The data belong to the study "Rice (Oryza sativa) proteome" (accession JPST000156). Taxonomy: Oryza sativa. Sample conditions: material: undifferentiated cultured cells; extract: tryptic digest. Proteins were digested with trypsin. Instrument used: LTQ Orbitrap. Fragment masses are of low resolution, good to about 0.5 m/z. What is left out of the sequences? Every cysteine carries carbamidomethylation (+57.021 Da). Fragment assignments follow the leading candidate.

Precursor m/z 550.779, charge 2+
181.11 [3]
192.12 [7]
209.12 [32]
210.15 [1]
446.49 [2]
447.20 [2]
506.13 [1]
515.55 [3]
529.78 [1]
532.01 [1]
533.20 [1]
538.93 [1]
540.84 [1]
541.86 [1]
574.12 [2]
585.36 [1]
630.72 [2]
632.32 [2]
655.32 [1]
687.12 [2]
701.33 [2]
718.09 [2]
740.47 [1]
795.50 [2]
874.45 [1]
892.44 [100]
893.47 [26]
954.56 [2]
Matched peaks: y7 892.44; y8^2+ 515.55; b2 209.12; b8 954.56; b2-NH3 192.12; a2 181.11; y7 M+1 893.47
Candidates, best first: {"AHPYGEWLK": 0.99}
Modifications: none
Molecular formula: C53H73N13O13
Monoisotopic mass: 1099.5451 Da
Matched intensity: 85%
Observed mass: 1099.543 Da
Order taken from the database: P3-L8